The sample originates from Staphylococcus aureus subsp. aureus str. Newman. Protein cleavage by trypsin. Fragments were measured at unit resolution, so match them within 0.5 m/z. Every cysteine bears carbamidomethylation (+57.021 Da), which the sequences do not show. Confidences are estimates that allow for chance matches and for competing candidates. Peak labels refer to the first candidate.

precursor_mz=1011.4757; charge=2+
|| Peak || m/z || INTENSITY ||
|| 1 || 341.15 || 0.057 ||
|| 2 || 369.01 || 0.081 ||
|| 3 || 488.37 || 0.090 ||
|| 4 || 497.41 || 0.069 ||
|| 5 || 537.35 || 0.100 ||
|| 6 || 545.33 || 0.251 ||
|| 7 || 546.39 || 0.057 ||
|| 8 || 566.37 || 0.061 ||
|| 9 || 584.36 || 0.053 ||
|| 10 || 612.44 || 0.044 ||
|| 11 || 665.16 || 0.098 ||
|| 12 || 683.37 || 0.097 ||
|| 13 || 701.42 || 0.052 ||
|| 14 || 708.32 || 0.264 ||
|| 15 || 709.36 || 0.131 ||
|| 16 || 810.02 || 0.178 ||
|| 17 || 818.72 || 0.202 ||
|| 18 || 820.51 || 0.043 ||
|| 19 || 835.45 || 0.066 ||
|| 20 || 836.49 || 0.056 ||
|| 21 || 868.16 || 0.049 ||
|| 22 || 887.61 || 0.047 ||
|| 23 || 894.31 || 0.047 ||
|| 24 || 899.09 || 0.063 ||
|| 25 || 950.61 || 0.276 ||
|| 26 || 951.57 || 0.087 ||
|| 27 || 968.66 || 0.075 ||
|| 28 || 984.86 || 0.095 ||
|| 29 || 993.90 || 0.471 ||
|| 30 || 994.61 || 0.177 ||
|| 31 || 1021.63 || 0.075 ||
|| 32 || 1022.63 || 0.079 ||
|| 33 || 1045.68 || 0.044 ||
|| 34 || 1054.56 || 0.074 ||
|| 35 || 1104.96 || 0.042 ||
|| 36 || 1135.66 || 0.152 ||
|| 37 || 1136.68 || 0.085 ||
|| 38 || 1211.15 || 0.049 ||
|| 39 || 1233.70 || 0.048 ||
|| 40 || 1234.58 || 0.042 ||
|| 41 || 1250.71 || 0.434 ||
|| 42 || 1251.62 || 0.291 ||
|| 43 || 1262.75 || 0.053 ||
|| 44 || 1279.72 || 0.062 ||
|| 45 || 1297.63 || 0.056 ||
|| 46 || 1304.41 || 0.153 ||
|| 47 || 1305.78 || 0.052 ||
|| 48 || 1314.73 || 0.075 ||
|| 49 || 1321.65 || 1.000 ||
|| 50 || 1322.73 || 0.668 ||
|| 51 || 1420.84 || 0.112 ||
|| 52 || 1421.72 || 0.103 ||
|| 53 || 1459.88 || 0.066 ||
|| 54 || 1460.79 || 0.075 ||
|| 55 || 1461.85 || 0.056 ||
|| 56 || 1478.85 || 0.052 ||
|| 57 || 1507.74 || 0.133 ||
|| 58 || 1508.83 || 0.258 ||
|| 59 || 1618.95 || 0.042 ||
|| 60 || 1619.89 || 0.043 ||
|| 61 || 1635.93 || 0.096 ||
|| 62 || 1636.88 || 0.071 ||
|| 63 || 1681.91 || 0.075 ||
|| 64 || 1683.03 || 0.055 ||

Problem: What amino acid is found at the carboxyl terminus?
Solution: K, lysine.

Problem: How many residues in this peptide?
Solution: It has 18 residues.

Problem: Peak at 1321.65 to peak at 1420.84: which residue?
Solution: Difference 99.19, in line with valine (V) (residue mass 99.07).

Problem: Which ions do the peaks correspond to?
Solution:
341.15	y2
488.37	y3
497.41	b5-H2O
545.33	y4
546.39	y4 isotope
584.36	b6-H2O
683.37	b7-H2O
701.42	b7
708.32	y5
709.36	y5 isotope
818.72	y14(2+)
868.16	y15(2+)
887.61	b9
950.61	y7
951.57	y7 isotope
1021.63	y8
1054.56	b11-H2O
1135.66	y9
1136.68	y9 isotope
1233.70	y10-NH3
1234.58	y10-NH3 isotope
1250.71	y10
1251.62	y10 isotope
1297.63	b13-NH3
1314.73	b13
1321.65	y11
1322.73	y11 isotope
1420.84	y12
1421.72	y12 isotope
1459.88	b14-H2O
1460.79	b14-NH3
1461.85	b14-NH3 isotope
1507.74	y13
1618.95	y14-NH3
1619.89	y14-NH3 isotope
1635.93	y14
1636.88	y14 isotope
1681.91	b16
1683.03	b16 isotope

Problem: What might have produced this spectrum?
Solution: EASVQSVADNANQYGFWK(+8)
Chance of being right: 0.99

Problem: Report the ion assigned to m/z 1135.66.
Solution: m/z 1135.66 corresponds to y9, i.e. the last 9 residues (NANQYGFWK), charge 1+.

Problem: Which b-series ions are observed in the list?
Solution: b7, b9, b13 and b16.

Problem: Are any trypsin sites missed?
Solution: Count: 0.